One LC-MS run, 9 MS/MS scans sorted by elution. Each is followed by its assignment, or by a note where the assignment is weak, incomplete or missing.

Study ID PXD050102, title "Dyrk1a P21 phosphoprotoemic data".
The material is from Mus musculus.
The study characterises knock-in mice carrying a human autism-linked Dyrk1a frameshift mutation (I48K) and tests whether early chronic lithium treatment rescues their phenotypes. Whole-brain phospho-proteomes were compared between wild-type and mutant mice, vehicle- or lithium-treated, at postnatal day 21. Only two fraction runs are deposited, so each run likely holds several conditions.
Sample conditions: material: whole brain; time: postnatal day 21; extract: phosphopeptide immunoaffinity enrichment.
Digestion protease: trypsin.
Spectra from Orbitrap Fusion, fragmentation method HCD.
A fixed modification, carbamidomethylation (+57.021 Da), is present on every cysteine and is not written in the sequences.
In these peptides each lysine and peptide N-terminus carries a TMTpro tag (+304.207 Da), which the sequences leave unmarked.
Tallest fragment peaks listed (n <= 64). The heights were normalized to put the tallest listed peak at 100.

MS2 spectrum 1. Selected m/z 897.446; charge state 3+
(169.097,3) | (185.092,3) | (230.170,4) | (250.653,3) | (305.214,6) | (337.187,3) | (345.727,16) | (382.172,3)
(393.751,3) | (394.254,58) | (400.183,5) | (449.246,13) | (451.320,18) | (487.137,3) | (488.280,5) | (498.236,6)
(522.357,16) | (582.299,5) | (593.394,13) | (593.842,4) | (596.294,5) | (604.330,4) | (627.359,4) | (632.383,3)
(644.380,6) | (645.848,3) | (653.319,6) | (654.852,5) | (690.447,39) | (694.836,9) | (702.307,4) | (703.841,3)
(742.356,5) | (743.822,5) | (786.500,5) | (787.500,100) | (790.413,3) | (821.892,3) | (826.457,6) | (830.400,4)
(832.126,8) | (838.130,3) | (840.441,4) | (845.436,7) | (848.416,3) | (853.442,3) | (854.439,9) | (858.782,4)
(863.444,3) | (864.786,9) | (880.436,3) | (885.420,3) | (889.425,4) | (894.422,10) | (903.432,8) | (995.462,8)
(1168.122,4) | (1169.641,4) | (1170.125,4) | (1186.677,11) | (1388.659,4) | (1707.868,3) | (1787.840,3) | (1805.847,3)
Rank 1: NS(+79.97)RPSS(+79.97)PVNTPSSQPPAAK (medium, 80%); or NS(+79.97)RPS(+79.97)SPVNTPSSQPPAAK (very low, 20%)
These differ only in where the modification sits.
Labelled peaks, taking the likeliest candidate: 169.097 -> PA internal, 185.092 -> PS internal, 305.214 -> intact tag, 337.187 -> PPAA internal, 345.727 -> y4 2+, 394.254 -> y5 2+, 400.183 -> NTPS internal, 451.320 -> y1, 488.280 -> b2-H3PO4, 498.236 -> b6-H3PO4 2+, 522.357 -> y2, 593.394 -> y3, 593.842 -> y9 2+, 596.294 -> b8-H3PO4 2+, 644.380 -> b3-H3PO4, 653.319 -> b9-H3PO4 2+, 690.447 -> y4, 702.307 -> b9 2+, 703.841 -> b10-H3PO4 2+, 742.356 -> b3, 743.822 -> b10-H2O 2+, 787.500 -> y5, 864.786 -> prec-H3PO4 3+, 903.432 -> b14-H3PO4 2+, 995.462 -> b6-H3PO4, 1169.641 -> y9-NH3, 1186.677 -> y9, 1805.847 -> b14-H3PO4

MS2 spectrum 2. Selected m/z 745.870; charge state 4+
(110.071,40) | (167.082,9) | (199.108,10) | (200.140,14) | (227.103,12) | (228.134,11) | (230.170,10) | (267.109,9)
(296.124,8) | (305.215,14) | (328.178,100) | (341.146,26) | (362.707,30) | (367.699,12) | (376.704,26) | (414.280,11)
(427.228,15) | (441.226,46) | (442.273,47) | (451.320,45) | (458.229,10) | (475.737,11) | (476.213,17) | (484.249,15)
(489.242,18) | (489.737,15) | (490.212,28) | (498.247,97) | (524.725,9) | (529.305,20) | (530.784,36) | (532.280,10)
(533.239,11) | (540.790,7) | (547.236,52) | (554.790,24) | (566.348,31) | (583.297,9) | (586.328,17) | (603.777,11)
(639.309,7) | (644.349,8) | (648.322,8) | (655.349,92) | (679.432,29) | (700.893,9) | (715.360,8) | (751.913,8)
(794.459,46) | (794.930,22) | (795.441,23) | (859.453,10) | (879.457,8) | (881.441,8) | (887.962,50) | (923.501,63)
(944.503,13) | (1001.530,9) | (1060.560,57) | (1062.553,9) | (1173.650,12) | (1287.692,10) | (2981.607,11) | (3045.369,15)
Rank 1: HSGS(+79.97)PENLGESTLNIHEDLDK (high, 99%)
Labelled peaks: 110.071 -> Imm-H, 199.108 -> PE-CO internal, 200.140 -> NL-CO internal, 227.103 -> PE internal, 228.134 -> NL internal, 267.109 -> HE internal, 305.215 -> intact tag, 328.178 -> b4-H3PO4 2+, 341.146 -> PEN internal, 376.704 -> b5-H3PO4 2+, 414.280 -> a1, 441.226 -> b6-H3PO4 2+, 442.273 -> b1, 451.320 -> y1, 490.212 -> b6 2+, 498.247 -> b7-H3PO4 2+, 529.305 -> b2, 530.784 -> y6 2+, 547.236 -> b7 2+, 554.790 -> b8-H3PO4 2+, 566.348 -> y2, 583.297 -> b9-H3PO4 2+, 586.328 -> b3, 603.777 -> b8 2+, 644.349 -> y8 2+, 655.349 -> b4-H3PO4, 679.432 -> y3, 700.893 -> y9 2+, 794.459 -> y4, 794.930 -> y11 2+, 859.453 -> y12 2+, 879.457 -> y13-NH3 2+, 881.441 -> b6-H3PO4, 887.962 -> y13 2+, 923.501 -> y5, 944.503 -> y14 2+, 1001.530 -> y15 2+, 1060.560 -> y6, 1173.650 -> y7, 1287.692 -> y8

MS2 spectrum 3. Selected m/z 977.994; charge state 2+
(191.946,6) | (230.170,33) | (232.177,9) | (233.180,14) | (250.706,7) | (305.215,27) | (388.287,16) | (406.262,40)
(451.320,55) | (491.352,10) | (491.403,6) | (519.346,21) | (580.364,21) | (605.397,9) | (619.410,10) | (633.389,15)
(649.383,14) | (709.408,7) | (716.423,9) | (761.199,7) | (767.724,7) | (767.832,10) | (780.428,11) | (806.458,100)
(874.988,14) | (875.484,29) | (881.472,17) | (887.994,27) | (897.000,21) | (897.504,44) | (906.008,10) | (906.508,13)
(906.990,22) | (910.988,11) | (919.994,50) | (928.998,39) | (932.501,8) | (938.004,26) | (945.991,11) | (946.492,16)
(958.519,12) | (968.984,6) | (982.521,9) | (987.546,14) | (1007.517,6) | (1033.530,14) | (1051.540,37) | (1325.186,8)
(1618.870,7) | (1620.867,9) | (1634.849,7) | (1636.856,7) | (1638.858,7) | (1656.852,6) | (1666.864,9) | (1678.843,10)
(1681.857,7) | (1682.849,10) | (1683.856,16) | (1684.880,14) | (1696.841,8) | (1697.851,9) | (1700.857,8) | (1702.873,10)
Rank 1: TLNM(+15.99)TTS(+79.97)PEEK (high, 99%)
Labelled peaks: 305.215 -> intact tag, 406.262 -> b1, 451.320 -> y1, 491.352 -> a2, 519.346 -> b2, 580.364 -> y2, 605.397 -> a3, 633.389 -> b3, 709.408 -> y3, 716.423 -> b4-CH4SO, 780.428 -> b4, 806.458 -> y4, 875.484 -> y5-H3PO4, 881.472 -> b5, 928.998 -> prec-H3PO4 2+, 945.991 -> prec-CH4SO 2+, 946.492 -> prec-CH4SO 2+ 13C, 968.984 -> prec-H2O 2+, 982.521 -> b6, 1051.540 -> b7-H3PO4

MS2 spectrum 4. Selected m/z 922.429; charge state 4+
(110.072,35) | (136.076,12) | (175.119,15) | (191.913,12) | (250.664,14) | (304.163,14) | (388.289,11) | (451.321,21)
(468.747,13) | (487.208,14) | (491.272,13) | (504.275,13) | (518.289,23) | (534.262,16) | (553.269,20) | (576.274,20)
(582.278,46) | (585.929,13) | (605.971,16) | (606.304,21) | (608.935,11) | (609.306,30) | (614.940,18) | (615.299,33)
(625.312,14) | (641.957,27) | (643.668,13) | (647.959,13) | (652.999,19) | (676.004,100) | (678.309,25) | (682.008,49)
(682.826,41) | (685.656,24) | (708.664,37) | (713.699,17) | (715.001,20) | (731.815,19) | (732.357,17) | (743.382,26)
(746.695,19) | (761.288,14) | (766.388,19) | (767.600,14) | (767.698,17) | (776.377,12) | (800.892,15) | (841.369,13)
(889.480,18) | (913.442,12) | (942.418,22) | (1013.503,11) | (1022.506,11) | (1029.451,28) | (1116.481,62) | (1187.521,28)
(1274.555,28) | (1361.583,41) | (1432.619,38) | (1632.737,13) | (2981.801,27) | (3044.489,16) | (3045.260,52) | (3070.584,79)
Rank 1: S(+79.97)GSFRDPTDDVHGSVLSLASSASSTYSSAEER (fairly high, 85%); or SGS(+79.97)FRDPTDDVHGSVLSLASSASSTYSSAEER (very low, 15%)
These differ only in where the modification sits.
Labelled peaks, taking the likeliest candidate: 110.072 -> Imm-H, 136.076 -> Imm-Y, 175.119 -> y1, 304.163 -> y2, 468.747 -> b6-H3PO4 2+, 518.289 -> b3-H3PO4, 585.929 -> b13 3+, 614.940 -> b14 3+, 625.312 -> b9-H3PO4 2+, 647.959 -> b15 3+, 678.309 -> y6, 682.826 -> b10-H3PO4 2+, 685.656 -> b16 3+, 731.815 -> b10 2+, 732.357 -> b11-H3PO4 2+, 800.892 -> b12-H3PO4 2+, 841.369 -> y7, 942.418 -> y8, 1022.506 -> b17-H3PO4 2+, 1029.451 -> y9, 1116.481 -> y10, 1187.521 -> y11, 1274.555 -> y12, 1361.583 -> y13, 1432.619 -> y14, 1632.737 -> y16

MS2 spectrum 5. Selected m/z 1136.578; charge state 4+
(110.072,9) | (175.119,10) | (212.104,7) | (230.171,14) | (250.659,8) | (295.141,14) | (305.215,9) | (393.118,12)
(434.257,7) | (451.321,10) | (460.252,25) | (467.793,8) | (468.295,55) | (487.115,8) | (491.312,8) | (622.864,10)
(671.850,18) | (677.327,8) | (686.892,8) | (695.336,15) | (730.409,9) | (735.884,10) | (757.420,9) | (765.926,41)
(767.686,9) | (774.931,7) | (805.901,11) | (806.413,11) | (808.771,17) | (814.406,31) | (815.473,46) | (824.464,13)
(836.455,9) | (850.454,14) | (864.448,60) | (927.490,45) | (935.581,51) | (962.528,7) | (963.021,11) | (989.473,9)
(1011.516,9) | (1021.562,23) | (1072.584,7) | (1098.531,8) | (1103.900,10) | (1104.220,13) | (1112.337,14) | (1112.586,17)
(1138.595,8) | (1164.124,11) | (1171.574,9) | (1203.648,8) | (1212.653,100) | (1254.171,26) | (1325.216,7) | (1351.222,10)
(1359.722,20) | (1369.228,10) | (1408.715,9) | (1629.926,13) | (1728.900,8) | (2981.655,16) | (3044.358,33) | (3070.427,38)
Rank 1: EKS(+79.97)PPDQSAVPNT(+79.97)PPSTPVKLEEDLPQEPTSR (high, 98%)
Labelled peaks: 175.119 -> y1, 212.104 -> PN internal, 305.215 -> intact tag, 393.118 -> PNT(+79.97) internal, 434.257 -> b1, 460.252 -> y4, 468.295 -> b3-H3PO4 2+, 622.864 -> b6-H3PO4 2+, 671.850 -> b6 2+, 686.892 -> b7-H3PO4 2+, 730.409 -> b8-H3PO4 2+, 735.884 -> b7 2+, 765.926 -> b9-H3PO4 2+, 808.771 -> y19 3+, 814.406 -> y7, 864.448 -> b10 2+, 927.490 -> y8, 935.581 -> b3-H3PO4, 1011.516 -> b13-H3PO4 2+, 1021.562 -> y15 2+, 1164.124 -> y18 2+, 1203.648 -> y19-H2O 2+, 1212.653 -> y19 2+, 1254.171 -> y20-H3PO4 2+, 1359.722 -> y22-H3PO4 2+, 1408.715 -> y22 2+, 1629.926 -> b10-H3PO4

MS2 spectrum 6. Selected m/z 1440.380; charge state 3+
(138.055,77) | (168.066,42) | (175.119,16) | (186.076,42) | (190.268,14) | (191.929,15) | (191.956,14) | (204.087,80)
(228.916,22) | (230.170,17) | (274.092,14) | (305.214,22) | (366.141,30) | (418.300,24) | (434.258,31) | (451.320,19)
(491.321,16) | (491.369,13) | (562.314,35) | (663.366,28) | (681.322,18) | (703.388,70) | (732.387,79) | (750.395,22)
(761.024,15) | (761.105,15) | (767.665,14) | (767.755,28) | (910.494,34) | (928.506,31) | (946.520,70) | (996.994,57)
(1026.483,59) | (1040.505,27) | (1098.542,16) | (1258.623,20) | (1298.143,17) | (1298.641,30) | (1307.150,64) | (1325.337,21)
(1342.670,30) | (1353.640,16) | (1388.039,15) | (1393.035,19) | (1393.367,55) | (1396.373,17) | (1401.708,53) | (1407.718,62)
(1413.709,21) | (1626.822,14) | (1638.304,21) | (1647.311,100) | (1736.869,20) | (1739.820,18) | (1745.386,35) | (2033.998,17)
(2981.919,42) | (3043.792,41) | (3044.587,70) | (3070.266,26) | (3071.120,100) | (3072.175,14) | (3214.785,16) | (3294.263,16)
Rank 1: EQTS(+79.97)PVPPSAQEAPPPLESPRPPGPPATSGCDLAGTWR (medium, 70%); or EQTSPVPPS(+79.97)AQEAPPPLESPRPPGPPATSGCDLAGTWR (very low, 15%)
These differ only in where the modification sits.
Labelled peaks, taking the likeliest candidate: 175.119 -> y1, 305.214 -> intact tag, 434.258 -> b1, 562.314 -> b2, 663.366 -> b3, 703.388 -> y6, 732.387 -> b4-H3PO4, 928.506 -> b6-H3PO4, 996.994 -> y19 2+, 1026.483 -> b6, 1040.505 -> y20 2+, 1258.623 -> y24 2+, 1298.143 -> y25-H2O 2+, 1298.641 -> y25-NH3 2+, 1307.150 -> y25 2+, 1342.670 -> y26 2+, 1407.718 -> prec-H3PO4 3+, 1638.304 -> y32-H2O 2+, 1647.311 -> y32 2+, 1736.869 -> y34-NH3 2+, 1739.820 -> y17

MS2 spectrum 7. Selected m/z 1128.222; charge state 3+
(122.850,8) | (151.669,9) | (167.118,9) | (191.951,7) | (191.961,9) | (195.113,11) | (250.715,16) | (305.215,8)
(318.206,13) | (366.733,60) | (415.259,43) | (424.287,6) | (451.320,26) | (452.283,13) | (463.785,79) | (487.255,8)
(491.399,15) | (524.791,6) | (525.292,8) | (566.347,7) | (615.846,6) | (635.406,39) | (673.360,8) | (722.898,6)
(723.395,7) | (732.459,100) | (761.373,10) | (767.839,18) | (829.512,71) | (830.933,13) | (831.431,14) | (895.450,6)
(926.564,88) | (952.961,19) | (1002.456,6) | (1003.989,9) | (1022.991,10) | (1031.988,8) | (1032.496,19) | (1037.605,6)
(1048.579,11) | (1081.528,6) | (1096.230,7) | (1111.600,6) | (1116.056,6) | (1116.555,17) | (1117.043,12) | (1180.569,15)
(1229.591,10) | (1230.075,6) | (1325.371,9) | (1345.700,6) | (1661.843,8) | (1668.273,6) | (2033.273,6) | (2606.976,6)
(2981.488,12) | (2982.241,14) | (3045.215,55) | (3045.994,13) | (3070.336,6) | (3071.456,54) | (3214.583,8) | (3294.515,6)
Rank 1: FPVREDLS(+79.97)DVTDEDTGPAQPPPPSK (high, 99%)
Labelled peaks: 167.118 -> PP-CO internal, 195.113 -> PP internal, 305.215 -> intact tag, 318.206 -> y3 2+, 366.733 -> y4 2+, 415.259 -> y5 2+, 424.287 -> a1, 451.320 -> y1, 452.283 -> b1, 463.785 -> y6 2+, 524.791 -> b6 2+, 525.292 -> b6 2+ 13C, 615.846 -> b8-H3PO4 2+, 635.406 -> y3, 673.360 -> b9-H3PO4 2+, 722.898 -> b10-H3PO4 2+, 723.395 -> b10-H3PO4 2+ 13C, 732.459 -> y4, 829.512 -> y5, 830.933 -> b12-H3PO4 2+, 831.431 -> b12-H3PO4 2+ 13C, 895.450 -> b13-H3PO4 2+, 926.564 -> y6, 952.961 -> b14-H3PO4 2+, 1037.605 -> y7-NH3, 1048.579 -> b6, 1345.700 -> b9-H3PO4

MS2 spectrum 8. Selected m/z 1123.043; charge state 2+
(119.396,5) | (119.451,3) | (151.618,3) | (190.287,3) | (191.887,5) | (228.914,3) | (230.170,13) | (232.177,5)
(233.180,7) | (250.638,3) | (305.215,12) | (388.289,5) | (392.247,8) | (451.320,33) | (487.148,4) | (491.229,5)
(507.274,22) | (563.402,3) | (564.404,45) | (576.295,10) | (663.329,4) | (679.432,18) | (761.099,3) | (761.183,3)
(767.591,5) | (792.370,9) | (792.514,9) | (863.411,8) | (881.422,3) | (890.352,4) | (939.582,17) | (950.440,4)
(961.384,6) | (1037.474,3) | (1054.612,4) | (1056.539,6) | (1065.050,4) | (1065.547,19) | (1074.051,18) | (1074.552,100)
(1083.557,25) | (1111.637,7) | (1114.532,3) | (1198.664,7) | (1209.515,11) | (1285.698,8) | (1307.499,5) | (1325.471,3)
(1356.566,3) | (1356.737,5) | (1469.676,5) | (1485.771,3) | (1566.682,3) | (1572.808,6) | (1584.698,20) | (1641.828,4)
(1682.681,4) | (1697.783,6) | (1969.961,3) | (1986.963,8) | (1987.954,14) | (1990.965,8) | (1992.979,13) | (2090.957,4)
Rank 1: SNS(+79.97)SEASSGDFLDLK (medium, 65%); or SNSS(+79.97)EASSGDFLDLK (very low, 30%)
These differ only in where the modification sits.
Labelled peaks, taking the likeliest candidate: 305.215 -> intact tag, 392.247 -> b1, 451.320 -> y1, 564.404 -> y2, 679.432 -> y3, 792.514 -> y4, 939.582 -> y5, 1054.612 -> y6, 1074.051 -> prec-H3PO4 2+, 1111.637 -> y7, 1114.532 -> prec-NH3 2+, 1198.664 -> y8, 1285.698 -> y9, 1356.737 -> y10, 1485.771 -> y11, 1572.808 -> y12, 1641.828 -> y13-H3PO4

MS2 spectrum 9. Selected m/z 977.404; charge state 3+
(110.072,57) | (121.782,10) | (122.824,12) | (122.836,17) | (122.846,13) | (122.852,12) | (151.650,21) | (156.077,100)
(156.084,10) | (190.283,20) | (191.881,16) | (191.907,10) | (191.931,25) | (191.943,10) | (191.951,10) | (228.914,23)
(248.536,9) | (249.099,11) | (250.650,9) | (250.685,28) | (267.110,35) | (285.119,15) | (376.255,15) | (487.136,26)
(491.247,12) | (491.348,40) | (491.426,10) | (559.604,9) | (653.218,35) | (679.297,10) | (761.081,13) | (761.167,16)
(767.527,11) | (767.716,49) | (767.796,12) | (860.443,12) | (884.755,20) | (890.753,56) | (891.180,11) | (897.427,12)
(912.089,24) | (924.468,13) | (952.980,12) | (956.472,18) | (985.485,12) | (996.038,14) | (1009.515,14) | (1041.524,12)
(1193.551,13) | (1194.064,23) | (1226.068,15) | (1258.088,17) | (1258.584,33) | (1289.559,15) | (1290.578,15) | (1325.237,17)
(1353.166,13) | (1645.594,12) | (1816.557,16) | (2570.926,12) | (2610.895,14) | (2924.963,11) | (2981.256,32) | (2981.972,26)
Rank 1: AFWM(+15.99)AIGGDRDEIEGLS(+79.97)S(+79.97)DDEH (low, 60%); or something unlisted (low, 40%)
Labelled peaks: 110.072 -> Imm-H, 156.077 -> y1, 267.110 -> y2-H2O, 285.119 -> y2, 376.255 -> b1, 956.472 -> b14 2+, 1041.524 -> b16 2+